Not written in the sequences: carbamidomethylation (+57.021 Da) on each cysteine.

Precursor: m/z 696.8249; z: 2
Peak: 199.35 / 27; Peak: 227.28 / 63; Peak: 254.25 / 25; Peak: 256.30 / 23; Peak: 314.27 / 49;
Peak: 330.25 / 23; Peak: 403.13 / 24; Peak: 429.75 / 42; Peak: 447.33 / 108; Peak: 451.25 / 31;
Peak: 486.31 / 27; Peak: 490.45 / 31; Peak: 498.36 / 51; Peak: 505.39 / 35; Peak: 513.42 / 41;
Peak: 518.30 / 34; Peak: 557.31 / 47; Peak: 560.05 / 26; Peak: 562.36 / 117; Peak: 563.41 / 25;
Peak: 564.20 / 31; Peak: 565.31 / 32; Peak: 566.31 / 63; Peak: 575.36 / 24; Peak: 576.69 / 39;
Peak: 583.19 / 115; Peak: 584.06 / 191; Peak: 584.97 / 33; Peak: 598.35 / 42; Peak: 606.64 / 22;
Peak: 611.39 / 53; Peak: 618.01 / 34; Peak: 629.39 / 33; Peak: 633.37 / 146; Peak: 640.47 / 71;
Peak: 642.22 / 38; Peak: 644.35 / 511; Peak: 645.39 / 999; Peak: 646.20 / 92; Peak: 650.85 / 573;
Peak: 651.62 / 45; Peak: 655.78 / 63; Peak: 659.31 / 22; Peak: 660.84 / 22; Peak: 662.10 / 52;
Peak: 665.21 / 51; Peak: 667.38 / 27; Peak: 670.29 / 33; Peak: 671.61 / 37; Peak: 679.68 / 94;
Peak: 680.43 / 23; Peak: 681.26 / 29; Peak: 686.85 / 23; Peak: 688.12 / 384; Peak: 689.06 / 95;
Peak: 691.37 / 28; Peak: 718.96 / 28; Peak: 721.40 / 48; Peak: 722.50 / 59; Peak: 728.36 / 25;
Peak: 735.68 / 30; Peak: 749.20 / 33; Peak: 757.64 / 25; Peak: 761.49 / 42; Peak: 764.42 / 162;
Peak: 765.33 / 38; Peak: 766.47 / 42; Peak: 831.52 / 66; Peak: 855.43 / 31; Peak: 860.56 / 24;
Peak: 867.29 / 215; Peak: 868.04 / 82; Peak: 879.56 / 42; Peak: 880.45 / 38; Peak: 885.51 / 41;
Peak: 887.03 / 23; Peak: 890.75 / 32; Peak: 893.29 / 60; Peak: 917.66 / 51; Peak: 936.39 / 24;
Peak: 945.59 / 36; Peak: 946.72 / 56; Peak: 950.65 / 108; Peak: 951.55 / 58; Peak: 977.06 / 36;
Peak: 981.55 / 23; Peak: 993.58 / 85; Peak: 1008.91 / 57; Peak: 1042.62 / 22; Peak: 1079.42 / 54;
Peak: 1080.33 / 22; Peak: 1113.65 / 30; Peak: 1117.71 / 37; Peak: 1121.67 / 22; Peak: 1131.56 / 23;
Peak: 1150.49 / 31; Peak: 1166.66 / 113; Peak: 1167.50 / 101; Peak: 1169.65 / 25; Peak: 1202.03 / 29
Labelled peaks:
447.33	y4
562.36	y5
633.37	y6
764.42	y7
950.65	y9
1166.66	y11
584.06	y11^2
227.28	b2
314.27	b3
629.39	b6
831.52	b8
1131.56	b11
611.39	b6-18
1042.62	b10-18
1113.65	b11-18
199.35	a2
688.12	parent-18^2
563.41	y5 isotope
765.33	y7 isotope
951.55	y9 isotope
1167.50	y11 isotope
Proposed sequence: ILSEGEMADNASR 0.99
Molecular formula: C55H93N17O23S
Calculated mass: 1391.6351 Da
Precursor error: +0.1 ppm
Explained intensity: 26%
Bonds covered: 8 of 12
Organism: Eubacterium limosum
Neutral mass: 1391.635 Da
Residues the ladder does not order: G5-E6, N10-A11, S12-R13

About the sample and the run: Origin (species): Eubacterium limosum. The study asks which enzymes let the human gut acetogen Eubacterium limosum demethylate proline betaine to N-methyl proline. Cells grown on defined medium with proline betaine were profiled by proteomics, and the proteomes were compared with lactate-grown cells to find the proline betaine:tetrahydrofolate methyltransferase system. Experimental condition: strain: ATCC 8486; material: cells; medium: defined medium with 50 mM proline betaine; treatment: growth substrate proline betaine. The proteins underwent trypsin digestion. The peptides were measured on Orbitrap Fusion. Expect fragment mass errors of up to 0.5 m/z.